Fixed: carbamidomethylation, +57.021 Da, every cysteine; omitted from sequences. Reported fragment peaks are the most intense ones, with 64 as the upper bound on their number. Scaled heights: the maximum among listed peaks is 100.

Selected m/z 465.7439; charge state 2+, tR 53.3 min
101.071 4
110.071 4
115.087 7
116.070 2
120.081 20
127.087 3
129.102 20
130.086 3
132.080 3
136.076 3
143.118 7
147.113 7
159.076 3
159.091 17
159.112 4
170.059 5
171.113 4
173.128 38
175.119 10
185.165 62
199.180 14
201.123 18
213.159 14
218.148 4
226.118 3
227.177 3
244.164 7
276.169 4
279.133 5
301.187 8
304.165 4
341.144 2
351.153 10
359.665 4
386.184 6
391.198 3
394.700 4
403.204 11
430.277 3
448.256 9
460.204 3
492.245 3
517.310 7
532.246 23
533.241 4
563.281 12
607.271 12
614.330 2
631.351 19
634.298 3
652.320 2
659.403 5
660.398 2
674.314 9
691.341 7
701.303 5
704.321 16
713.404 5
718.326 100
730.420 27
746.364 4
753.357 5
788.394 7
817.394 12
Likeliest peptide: LVWENNR
How sure: high
Other possibilities: none
Mods: none | Calculated mass: 929.4719 Da | Backbone bonds with an ion: 5 of 6 | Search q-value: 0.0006
Ion assignments: y5 718.33; a2 185.17; y4 532.25; immonium W 159.09; b2 213.16; y6 817.39; y3 403.20; y1 175.12; y5-NH3 2+ 351.15; y5-NH3 701.30; y5 2+ 359.67
Probably co-isolated: FKDTDPQDFGPK (3+), giving y1 147.11; y2 244.16; b2 276.17; y3 301.19; b3 391.20; y4 448.26; b4 492.25; y5 563.28; b5 607.27; y6 691.34; b6 704.32; y7 788.39

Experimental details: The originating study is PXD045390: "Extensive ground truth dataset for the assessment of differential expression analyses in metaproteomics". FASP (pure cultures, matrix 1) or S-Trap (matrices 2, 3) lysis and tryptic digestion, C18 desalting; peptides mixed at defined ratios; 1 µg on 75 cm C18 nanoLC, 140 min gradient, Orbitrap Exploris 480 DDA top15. Protease for the digest: trypsin. Instrument and fragmentation method: Orbitrap Exploris 480, HCD.